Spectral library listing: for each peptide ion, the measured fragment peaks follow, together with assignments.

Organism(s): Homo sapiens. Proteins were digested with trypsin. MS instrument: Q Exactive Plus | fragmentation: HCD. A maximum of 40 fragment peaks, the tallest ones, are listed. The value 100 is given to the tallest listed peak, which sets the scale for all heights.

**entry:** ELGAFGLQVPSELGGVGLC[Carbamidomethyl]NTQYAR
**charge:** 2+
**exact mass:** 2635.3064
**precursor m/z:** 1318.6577
Mass, I(rel), Annotation
120.081, 3, F immonium
138.055, 4, 
175.119, 4, y1
191.315, 4, 
204.087, 3, 
242.150, 3, int. LQ
299.171, 3, int. GLQ
300.156, 3, b3
353.182, 4, b4-H2O
401.219, 3, 
409.217, 4, y3
446.237, 11, int. FGLQ
500.251, 8, b5-H2O
545.312, 3, 
557.273, 18, b6-H2O
575.279, 3, b6
660.368, 3, a7
670.354, 8, b7-H2O
687.389, 3, 
688.366, 4, b7
771.406, 3, 
798.416, 3, b8-H2O
816.414, 10, b8
879.413, 3, 
897.479, 9, b9-H2O
912.386, 4, y7
915.486, 8, b9
952.465, 14, 
968.463, 3, 
1082.508, 19, y9
1138.563, 3, 
1238.593, 4, y11
1295.613, 26, y12
1408.693, 9, y13
1703.834, 4, y16-H2O
1704.764, 3, 
1721.830, 100, y16
1820.865, 11, y17
1948.907, 9, 
2208.372, 3, 
END
Chance of being right: 0.99